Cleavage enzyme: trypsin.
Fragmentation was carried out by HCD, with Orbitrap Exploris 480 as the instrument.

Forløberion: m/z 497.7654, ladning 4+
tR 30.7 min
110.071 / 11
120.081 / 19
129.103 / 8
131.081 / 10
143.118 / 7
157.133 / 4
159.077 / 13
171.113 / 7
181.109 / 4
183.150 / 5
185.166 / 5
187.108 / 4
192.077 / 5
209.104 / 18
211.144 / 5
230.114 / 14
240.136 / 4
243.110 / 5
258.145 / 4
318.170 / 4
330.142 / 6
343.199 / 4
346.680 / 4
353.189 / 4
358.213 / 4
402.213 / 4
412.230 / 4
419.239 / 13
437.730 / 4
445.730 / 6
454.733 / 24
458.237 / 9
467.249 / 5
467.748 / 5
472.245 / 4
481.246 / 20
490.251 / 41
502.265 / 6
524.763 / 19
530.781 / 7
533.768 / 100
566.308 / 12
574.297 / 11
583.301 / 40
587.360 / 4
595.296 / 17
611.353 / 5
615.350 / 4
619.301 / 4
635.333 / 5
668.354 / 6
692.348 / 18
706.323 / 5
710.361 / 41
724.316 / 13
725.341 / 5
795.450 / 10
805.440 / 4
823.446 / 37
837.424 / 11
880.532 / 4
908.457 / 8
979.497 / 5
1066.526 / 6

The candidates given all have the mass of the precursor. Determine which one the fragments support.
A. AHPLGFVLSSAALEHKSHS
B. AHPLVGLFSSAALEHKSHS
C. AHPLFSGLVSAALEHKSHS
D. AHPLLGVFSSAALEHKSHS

C. In terms of matched b and y ions, the counts are 13 for A, 13 for B, 19 for C and 13 for D.

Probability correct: 0.99
Peak labels: 243.110 is y2, 330.142 is y3, 458.237 is y4, 595.296 is y5, 837.424 is y7, 908.457 is y8, 454.733 is y8++, 979.497 is y9, 490.251 is y9++, 1066.526 is y10, 533.768 is y10++, 583.301 is y11++, 668.354 is y13++, 209.104 is b2, 419.239 is b4, 566.308 is b5, 710.361 is b7, 823.446 is b8, 412.230 is b8++, 706.323 is y6-H2O, 445.730 is y8-H2O++, 481.246 is y9-H2O++, 524.763 is y10-H2O++, 574.297 is y11-H2O++, 635.333 is b6-H2O, 318.170 is b6-H2O++, 692.348 is b7-H2O, 346.680 is b7-H2O++, 805.440 is b8-H2O, 181.109 is a2, 795.450 is a8, 131.081 is internal SA-CO, 143.118 is internal GL-CO, 159.077 is internal SA, 171.113 is internal GL, 183.150 is internal PL-CO, 187.108 is internal VS, 211.144 is internal PL, 230.114 is internal SAA, 240.136 is internal SGL-H2O, 258.145 is internal SGL, 343.199 is internal SAAL, 358.213 is internal PLF, 502.265 is internal PLFSG, 615.350 is internal PLFSGL, 110.071 is immonium H, 120.081 is immonium F